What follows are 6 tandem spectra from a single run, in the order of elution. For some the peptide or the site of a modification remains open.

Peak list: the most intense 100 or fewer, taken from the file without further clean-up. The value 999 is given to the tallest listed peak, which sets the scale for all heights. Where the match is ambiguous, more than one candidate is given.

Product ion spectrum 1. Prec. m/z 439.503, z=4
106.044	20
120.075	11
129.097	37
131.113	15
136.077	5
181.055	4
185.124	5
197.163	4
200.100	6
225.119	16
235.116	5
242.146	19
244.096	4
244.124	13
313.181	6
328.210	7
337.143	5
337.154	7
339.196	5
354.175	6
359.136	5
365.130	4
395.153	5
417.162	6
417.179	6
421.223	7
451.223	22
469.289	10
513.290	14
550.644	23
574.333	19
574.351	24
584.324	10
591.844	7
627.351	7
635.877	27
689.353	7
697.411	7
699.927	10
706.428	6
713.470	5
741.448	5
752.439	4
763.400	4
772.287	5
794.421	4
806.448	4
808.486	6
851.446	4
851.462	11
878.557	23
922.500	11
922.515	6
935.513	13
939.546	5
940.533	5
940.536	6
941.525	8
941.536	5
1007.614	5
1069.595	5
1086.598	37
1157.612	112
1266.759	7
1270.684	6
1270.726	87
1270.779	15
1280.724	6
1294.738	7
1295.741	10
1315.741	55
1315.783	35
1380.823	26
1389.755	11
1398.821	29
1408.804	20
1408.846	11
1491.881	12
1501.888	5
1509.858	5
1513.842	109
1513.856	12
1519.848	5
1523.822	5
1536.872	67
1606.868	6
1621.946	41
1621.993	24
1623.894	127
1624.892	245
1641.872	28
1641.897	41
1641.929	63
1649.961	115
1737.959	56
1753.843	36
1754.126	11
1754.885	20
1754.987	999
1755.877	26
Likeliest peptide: LQDKLAQIRDARGALS
P(correct): 98%
Other candidates: nothing close
Theoretical neutral mass: 1753.9799 Da; Protein: Hepatocyte growth factor-regulated tyrosine kinase substrate (HGS, O14964); Observed mass: 1753.983 Da
Explained peaks: int(AQ) 200.100 | b(2)-NH3 225.119 | b(2) 242.146 | int(QD) 244.096 | int(AQIR) 469.289 | b(15)^3 550.644 | y(6) 574.333 | y(12)-NH3^2 627.351 | y(12)^2 635.877 | y(7) 689.353 | y(13)^2 699.927 | y(9)-H2O 940.533 | y(9)-NH3 941.525 | y(9)-H2O iso1 941.536 | y(10)-NH3 1069.595 | y(10) 1086.598 | y(11) 1157.612 | y(12) 1270.726 | y(13)-H2O 1380.823 | y(13) 1398.821 | b(12) 1408.804 | y(14) 1513.842 | b(14)-NH3 1519.848 | b(14) 1536.872 | a(15) 1621.946 | y(15)-H2O 1623.894 | y(15)-NH3 1624.892 | y(15) 1641.897 | b(15) 1649.961 | parent 1754.987

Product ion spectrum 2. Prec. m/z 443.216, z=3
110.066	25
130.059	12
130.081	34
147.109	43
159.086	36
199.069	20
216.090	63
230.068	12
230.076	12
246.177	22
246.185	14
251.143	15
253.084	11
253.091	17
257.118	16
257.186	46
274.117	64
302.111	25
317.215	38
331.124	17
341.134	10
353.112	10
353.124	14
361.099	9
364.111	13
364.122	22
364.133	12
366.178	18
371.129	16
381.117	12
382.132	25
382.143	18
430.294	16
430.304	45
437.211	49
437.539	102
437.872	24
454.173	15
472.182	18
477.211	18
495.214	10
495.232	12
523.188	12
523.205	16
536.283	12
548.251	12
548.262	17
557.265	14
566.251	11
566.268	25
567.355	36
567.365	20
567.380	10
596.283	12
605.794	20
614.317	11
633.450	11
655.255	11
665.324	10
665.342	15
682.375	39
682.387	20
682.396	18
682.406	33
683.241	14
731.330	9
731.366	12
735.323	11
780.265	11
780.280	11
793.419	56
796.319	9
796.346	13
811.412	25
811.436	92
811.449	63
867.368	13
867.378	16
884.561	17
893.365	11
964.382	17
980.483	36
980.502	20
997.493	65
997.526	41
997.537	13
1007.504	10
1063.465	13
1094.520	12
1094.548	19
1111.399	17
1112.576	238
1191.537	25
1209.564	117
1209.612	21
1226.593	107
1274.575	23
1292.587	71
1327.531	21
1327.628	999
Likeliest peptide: TNDWEDHLAVK
P(correct): 99%
Other candidates: nothing close
Theoretical neutral mass: 1326.6204 Da; Observed mass: 1326.626 Da
Explained peaks: y(1) 147.109 | b(2)-NH3 199.069 | b(2) 216.090 | y(2) 246.185 | y(3) 317.215 | b(3) 331.124 | int(EDH-H2O) 364.122 | int(DHL) 366.178 | int(EDH) 382.143 | y(4) 430.304 | parent-H2O^3 437.211 | parent-NH3^3 437.539 | parent-NH3^3 iso1 437.872 | y(9)-NH3^2 548.262 | y(5) 567.365 | y(6)-NH3 665.342 | y(6) 682.387 | y(7)-H2O 793.419 | y(7) 811.436 | y(8)-NH3 980.483 | y(8) 997.526 | y(9)-H2O 1094.520 | y(9) 1112.576 | y(10)-NH3 1209.564 | y(10) 1226.593 | parent 1327.628

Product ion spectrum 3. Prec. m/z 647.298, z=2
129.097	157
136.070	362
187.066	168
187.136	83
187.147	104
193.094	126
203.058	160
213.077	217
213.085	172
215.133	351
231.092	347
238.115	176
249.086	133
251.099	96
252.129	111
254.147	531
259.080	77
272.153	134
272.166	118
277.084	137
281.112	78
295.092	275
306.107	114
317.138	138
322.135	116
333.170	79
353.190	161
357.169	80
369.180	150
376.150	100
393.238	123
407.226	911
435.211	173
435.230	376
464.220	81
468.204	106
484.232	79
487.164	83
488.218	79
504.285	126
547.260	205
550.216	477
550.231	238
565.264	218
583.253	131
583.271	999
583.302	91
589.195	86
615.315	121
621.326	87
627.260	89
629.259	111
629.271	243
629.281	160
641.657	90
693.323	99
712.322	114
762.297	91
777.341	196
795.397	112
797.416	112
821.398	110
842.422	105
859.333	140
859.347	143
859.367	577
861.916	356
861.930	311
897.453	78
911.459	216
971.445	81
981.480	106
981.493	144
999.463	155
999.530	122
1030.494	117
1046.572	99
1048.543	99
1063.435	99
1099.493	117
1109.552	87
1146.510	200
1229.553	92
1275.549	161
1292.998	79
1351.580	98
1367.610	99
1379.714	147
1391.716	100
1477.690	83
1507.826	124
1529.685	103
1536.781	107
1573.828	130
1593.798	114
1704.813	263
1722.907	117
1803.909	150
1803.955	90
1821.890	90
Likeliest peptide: ITGYPDPPGTM[Oxidation]E
P(correct): 90%
Other candidates: nothing close
Theoretical neutral mass: 1292.5595 Da; Protein: C-type lectin domain family 17, member A (CLEC17A, Q6ZS10); Observed mass: 1292.581 Da
Explained peaks: a(2) 187.147 | b(2) 215.133 | b(3)-H2O 254.147 | b(3) 272.166 | y(2)-H2O 277.084 | y(2) 295.092 | a(4) 407.226 | b(4) 435.230 | y(5) 550.216 | y(6)-CH4SO 583.271 | y(6)-H2O 629.259 | b(6)-H2O 629.281 | y(7) 762.297 | y(8) 859.347 | b(10)-H2O 981.480 | b(10) 999.463 | b(11) 1146.510

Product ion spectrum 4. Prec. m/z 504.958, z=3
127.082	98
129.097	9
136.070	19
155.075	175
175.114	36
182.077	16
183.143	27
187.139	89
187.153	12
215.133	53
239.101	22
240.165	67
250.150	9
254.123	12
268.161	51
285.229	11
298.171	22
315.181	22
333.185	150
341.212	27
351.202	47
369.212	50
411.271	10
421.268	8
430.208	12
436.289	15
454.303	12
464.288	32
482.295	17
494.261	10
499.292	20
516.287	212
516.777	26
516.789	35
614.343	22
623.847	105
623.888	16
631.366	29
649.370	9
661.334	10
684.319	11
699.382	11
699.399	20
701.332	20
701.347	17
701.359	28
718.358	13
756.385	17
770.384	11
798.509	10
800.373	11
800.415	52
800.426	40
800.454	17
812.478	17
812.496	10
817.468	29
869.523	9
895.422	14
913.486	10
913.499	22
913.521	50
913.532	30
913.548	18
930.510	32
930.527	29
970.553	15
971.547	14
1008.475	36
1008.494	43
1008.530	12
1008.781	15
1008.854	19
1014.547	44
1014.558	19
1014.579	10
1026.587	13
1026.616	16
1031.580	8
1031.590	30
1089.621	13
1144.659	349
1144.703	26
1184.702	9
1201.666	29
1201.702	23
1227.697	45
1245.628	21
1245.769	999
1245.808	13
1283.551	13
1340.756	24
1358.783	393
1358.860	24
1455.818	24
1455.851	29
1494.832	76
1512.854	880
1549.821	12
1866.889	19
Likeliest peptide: none found
Observed mass: 1511.852 Da

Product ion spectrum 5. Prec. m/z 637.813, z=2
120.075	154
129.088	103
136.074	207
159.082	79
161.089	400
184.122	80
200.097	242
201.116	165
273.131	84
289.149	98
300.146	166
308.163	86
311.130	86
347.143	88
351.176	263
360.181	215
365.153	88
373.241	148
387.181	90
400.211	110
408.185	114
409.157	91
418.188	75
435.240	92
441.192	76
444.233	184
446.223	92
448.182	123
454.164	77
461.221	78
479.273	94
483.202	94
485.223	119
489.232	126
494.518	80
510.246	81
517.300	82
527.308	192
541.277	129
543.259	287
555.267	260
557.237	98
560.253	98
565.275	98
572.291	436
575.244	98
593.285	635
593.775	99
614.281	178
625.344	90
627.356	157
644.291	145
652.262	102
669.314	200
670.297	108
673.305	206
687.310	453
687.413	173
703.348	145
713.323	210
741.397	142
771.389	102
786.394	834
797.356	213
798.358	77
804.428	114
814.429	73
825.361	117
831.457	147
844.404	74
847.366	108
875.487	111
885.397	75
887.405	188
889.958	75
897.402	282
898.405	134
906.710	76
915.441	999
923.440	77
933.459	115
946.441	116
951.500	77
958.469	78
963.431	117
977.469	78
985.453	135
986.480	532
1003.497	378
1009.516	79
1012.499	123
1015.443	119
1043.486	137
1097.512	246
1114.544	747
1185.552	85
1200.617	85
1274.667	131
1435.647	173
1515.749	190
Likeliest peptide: [Gln->pyro-Glu]-QKGFQDVEAQAA
P(correct): 90%
Other candidates: nothing close
Theoretical neutral mass: 1273.5939 Da; Protein: Bone marrow stromal antigen 2 (BST2, Q10589); Observed mass: 1273.611 Da
Explained peaks: y(2) 161.089 | y(3) 289.149 | y(4) 360.181 | b(4) 444.233 | int(GFQD) 448.182 | b(9)-NH3^2 485.223 | y(5) 489.232 | b(5)-NH3 555.267 | b(5) 572.291 | b(11)^2 593.285 | b(6)-H2O 669.314 | b(6)-NH3 670.297 | b(6) 687.310 | y(7) 703.348 | b(7) 786.394 | b(8)-H2O 897.402 | b(8)-H2O iso1 898.405 | b(8) 915.441 | a(9) 958.469 | b(9) 986.480 | b(10)-NH3 1097.512 | b(10) 1114.544 | b(11) 1185.552

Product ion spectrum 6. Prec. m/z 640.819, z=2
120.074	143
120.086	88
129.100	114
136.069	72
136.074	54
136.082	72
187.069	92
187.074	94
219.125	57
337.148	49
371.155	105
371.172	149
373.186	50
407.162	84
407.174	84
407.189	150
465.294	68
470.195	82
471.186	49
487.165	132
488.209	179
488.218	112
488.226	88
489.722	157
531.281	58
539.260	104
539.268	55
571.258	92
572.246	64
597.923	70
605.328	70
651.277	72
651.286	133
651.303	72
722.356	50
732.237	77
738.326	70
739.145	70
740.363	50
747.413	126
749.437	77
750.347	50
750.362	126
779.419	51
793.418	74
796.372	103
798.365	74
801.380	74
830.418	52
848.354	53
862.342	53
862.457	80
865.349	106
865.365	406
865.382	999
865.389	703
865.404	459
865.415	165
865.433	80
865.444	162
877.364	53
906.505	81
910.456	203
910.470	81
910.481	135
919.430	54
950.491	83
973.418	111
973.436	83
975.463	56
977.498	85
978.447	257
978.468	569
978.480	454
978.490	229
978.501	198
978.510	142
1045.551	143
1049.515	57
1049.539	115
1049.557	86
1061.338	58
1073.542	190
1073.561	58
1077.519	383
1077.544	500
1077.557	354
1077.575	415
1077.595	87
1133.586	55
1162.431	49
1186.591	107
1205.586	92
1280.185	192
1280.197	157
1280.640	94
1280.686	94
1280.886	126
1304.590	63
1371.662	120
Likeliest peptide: RSEDYVDIVQG
P(correct): 95%
Other candidates: nothing close
Theoretical neutral mass: 1279.6044 Da; Observed mass: 1279.623 Da
Explained peaks: immonium Y 136.074 | y(2)-NH3 187.069 | b(3) 373.186 | b(4)-H2O 470.195 | b(4)-NH3 471.186 | b(4) 488.209 | b(8)^2 489.722 | y(5) 531.281 | b(9)^2 539.268 | b(5) 651.277 | a(6) 722.356 | b(6) 750.347 | y(7) 793.418 | b(7)-NH3 848.354 | b(7) 865.365 | b(8) 978.447 | a(9) 1049.539 | b(9) 1077.519 | b(10) 1205.586

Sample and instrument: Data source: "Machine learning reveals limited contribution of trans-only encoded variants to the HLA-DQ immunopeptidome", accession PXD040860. The sample was sourced from Homo sapiens. Enzyme field: none; sample not digested. The instrument in this experiment was TripleTOF 5600.